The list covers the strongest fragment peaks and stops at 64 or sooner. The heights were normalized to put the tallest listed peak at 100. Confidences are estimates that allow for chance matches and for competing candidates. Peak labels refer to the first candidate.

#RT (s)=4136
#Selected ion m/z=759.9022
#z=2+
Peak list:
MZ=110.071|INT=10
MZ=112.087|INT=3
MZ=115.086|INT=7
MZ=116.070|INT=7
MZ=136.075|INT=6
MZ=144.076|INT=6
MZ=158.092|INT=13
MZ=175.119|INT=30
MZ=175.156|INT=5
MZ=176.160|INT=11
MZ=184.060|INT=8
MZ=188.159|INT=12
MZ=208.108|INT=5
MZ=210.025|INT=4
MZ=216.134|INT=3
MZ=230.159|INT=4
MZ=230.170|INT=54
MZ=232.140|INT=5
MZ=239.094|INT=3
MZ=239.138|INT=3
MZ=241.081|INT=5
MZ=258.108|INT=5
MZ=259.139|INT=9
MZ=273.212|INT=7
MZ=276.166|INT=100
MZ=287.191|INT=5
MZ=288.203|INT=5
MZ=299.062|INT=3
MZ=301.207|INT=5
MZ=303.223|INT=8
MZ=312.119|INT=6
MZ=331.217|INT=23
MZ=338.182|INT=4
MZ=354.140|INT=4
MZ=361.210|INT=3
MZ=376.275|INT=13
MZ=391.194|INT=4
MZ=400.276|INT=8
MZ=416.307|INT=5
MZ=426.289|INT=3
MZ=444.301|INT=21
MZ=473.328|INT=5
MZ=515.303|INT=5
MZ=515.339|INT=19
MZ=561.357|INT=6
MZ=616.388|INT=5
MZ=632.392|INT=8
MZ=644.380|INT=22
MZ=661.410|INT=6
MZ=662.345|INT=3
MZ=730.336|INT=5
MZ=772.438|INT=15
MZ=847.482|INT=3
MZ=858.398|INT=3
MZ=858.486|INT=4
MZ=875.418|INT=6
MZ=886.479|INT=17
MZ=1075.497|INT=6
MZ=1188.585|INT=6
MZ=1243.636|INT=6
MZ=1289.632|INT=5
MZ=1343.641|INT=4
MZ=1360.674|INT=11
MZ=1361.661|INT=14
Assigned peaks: 112.087 is imm R-NH3; 158.092 is y1-NH3; 175.119 is y1; 230.170 is tag ion; 258.108 is int(EQ); 259.139 is y2-NH3; 276.166 is y2; 303.223 is a1; 331.217 is b1; 391.194 is y3; 416.307 is a2; 426.289 is b2-H2O; 444.301 is b2; 515.339 is b3; 616.388 is a4; 644.380 is b4; 730.336 is y6-NH3; 772.438 is b5; 858.398 is y7-NH3; 858.486 is a6; 875.418 is y7; 886.479 is b6; 1075.497 is y9; 1188.585 is y10; 1243.636 is b9
Candidates, best first:
1) (tmt)-TLAEQNLEDTR (very high, 99%)
Mods: a TMT 6/10/11-plex tag on the N-terminus; Formula: C60[13C]4H108N17[15N]O24; Precursor error: +0.7 ppm; Cleavages seen: 9 of 10; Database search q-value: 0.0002; Protein: Golgin subfamily A member 1 (GOLGA1, Q92805); Position in protein: 325-335; Precursor neutral mass: 1517.790 Da; Stretches of unproven order: L7-E8

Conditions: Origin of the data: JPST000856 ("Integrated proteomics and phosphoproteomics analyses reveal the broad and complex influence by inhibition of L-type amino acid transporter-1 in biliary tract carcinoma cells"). The sample comes from Homo sapiens. Protein digestion was performed with trypsin. Mass spectrometer: Q Exactive.